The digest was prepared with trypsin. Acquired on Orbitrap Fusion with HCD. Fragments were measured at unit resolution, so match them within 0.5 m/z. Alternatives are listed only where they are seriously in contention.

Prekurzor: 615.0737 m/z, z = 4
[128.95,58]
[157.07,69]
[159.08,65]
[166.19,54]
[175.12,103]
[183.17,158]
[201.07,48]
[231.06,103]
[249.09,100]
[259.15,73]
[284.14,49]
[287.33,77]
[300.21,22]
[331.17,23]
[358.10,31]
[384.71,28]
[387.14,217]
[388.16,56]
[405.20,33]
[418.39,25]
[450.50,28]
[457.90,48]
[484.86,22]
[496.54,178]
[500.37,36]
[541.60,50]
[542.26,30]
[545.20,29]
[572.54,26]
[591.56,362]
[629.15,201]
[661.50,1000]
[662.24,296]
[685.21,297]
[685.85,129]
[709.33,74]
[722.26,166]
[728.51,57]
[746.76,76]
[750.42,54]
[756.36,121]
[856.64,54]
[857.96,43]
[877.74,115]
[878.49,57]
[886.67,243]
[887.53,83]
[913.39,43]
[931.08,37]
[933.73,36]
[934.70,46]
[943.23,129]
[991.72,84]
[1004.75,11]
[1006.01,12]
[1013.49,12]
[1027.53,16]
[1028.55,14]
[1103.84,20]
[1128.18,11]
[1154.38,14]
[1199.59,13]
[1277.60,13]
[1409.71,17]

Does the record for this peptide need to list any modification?
The answer is no.

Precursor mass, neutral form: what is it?
Using (m/z − 1.00728) × 4, the mass is 2456.266 Da.

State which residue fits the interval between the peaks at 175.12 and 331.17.
A residue mass of 156.10, that of arginine (R), matches the observed gap of 156.05.

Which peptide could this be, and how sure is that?
- EFQAPIGSEEGLRLLEDLERR	high

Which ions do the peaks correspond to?
661.50 y17 3+, 591.56 y15 3+, 886.67 y15 2+, 387.14 b3-H2O, 629.15 y16 3+, 685.85 y11 2+, 943.23 y16 2+ or b17 2+, 877.74 y15-H2O 2+, 231.06 y3 2+, 175.12 y1, 249.09 a2, 991.72 y17 2+, 259.15 b2-H2O, 157.07 y1-H2O, 166.19 y2 2+, 857.96 y14 2+, 913.39 y7-NH3, 500.37 y12 3+, 405.20 b3, 572.54 y14 3+, 331.17 y2, 1199.59 y9